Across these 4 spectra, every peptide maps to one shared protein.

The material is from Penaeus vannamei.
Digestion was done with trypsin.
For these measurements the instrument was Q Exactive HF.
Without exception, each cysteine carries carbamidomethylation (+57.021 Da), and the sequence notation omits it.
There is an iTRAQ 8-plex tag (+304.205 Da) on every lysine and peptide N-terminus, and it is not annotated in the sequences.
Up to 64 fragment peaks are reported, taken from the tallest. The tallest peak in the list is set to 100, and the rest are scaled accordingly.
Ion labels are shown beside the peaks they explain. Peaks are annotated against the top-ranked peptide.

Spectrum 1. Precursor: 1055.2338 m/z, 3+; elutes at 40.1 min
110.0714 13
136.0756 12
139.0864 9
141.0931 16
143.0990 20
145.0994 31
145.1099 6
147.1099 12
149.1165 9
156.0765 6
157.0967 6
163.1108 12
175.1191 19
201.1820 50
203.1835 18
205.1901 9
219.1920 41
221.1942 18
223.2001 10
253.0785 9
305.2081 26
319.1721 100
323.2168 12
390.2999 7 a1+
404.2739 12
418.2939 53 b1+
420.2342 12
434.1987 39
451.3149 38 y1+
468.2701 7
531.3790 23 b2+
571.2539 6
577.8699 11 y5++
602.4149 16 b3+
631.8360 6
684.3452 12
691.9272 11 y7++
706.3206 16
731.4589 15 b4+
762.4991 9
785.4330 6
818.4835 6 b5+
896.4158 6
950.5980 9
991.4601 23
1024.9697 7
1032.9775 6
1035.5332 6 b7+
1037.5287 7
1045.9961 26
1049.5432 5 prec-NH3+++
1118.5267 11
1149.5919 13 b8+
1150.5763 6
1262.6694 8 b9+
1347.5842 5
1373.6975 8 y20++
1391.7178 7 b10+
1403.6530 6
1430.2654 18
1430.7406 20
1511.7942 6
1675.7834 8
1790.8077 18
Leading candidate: ILAESGCNIESTSDLDEAAKK
Est. probability: 99%
Lower-ranked matches: none close

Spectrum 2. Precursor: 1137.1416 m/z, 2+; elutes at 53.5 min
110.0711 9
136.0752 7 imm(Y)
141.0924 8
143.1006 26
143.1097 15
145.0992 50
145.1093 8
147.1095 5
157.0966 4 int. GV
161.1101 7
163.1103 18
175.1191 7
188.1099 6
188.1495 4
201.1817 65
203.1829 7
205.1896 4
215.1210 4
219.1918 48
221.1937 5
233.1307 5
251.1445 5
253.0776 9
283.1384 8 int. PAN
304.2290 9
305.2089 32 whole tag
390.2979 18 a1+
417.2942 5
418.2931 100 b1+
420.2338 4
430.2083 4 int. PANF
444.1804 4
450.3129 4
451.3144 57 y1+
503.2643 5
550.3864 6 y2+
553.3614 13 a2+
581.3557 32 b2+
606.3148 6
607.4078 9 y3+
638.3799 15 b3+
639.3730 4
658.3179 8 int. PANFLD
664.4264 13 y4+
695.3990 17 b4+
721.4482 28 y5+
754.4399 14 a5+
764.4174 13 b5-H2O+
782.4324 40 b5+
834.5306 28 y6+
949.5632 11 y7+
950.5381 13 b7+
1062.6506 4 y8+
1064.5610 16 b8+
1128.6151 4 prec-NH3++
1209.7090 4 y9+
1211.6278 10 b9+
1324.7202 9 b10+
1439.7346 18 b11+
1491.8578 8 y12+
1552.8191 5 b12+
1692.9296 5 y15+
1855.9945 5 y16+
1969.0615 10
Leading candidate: LYGGSPANFLDLGGGVK
Est. probability: 99%
Lower-ranked matches: none close

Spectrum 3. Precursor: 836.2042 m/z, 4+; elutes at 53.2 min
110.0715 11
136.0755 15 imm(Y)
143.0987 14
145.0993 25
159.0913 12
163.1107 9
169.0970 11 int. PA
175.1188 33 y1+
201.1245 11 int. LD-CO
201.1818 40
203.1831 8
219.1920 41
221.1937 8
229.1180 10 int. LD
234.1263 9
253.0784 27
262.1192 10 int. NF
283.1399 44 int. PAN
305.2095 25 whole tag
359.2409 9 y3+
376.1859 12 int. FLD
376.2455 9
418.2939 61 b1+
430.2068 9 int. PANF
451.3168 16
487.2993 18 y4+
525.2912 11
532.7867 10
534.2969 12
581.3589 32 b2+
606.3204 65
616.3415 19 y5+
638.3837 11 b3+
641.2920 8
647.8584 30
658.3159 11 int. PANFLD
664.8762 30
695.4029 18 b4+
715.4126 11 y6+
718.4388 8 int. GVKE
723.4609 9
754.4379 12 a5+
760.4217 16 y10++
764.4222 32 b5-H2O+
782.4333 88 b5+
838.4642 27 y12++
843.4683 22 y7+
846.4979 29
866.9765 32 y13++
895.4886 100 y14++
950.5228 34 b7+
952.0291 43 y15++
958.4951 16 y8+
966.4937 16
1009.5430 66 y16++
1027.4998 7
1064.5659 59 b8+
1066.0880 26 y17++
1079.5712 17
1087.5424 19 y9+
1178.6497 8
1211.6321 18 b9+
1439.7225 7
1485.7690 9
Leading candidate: LYGGSPANFLDLGGGVKEDQVEQALR
Est. probability: 99%
Lower-ranked matches: none close

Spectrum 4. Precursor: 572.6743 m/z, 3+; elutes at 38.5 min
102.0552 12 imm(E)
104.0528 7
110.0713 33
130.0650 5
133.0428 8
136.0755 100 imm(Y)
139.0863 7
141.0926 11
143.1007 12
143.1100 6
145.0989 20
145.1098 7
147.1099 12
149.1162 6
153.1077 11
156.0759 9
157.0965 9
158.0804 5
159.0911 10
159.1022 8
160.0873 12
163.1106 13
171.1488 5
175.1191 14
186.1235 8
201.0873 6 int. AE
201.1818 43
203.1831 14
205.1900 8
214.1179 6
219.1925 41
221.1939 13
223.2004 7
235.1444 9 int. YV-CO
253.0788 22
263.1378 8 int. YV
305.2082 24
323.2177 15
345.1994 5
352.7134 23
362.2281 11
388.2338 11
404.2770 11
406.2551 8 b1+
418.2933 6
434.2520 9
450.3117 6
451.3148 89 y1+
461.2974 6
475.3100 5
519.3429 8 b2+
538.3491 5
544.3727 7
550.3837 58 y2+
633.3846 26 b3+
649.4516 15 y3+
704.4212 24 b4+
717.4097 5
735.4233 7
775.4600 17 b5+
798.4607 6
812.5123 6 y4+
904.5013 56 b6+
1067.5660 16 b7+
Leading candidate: TLNAAEYVVK
Est. probability: 99%
Lower-ranked matches: none close

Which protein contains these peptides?
Succinate--CoA ligase [GDP-forming] subunit beta, mitochondrial (C7M84_020658, A0A423U904).

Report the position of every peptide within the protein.
TLNAAEYVVK (66-75), LYGGSPANFLDLGGGVK (314-330), LYGGSPANFLDLGGGVKEDQVEQALR (314-339), ILAESGCNIESTSDLDEAAKK (396-416).

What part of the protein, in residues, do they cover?
Together they cover 57 out of 422 residues (14%).